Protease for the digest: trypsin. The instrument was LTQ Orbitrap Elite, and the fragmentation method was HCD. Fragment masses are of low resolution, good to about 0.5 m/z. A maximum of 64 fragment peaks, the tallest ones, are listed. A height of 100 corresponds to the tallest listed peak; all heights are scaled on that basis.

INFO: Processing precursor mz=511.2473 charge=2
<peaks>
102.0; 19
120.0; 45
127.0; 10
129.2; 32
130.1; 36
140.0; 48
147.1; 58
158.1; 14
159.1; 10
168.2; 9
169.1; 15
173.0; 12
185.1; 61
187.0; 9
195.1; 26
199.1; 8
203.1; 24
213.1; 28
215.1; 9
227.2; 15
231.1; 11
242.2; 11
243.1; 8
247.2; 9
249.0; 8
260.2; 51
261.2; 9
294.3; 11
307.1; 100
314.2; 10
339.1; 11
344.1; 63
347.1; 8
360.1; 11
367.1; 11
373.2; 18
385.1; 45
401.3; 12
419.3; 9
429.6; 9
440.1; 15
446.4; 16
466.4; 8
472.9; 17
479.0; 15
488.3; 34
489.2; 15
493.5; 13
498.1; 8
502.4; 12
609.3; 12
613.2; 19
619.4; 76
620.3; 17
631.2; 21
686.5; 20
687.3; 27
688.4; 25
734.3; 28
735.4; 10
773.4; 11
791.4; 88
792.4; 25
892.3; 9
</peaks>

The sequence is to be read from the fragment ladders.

The precursor appears at m/z 511.2473 with charge 2+; its neutral mass is 1020.480 Da.

y series, read from the C-terminus, starting from water plus a proton (19.018):
y1 147.1: +128.1 = K/Q
y2 260.2: +113.1 = L/I
y3 373.2: +113.0 = L/I
y4 488.3: +115.1 = D
y5 619.4: +131.1 = M
y6 734.3: +114.9 = D
y7 791.4: +57.1 = G
y8 892.3: +100.9 = T
Last y ion to whole peptide (MH+): 129.2 = E

The peptide in the match is ETGDMDILK, at 1020.480 Da by calculation. The masses do not tell L from I or K from Q, so that choice is not read from the ladders.

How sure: 99%
Matched peaks:
102.0,a1
129.2,y1-H2O
130.1,y1-NH3
147.1,y1
203.1,a2
213.1,b2-H2O
231.1,b2
242.2,y2-H2O
260.2,y2
373.2,y3
488.3,y4
489.2,y4 13C
502.4,p-H2O++
619.4,y5
620.3,y5 13C
631.2,b6-H2O
734.3,y6
735.4,y6 13C
773.4,y7-H2O
791.4,y7
792.4,y7 13C
892.3,y8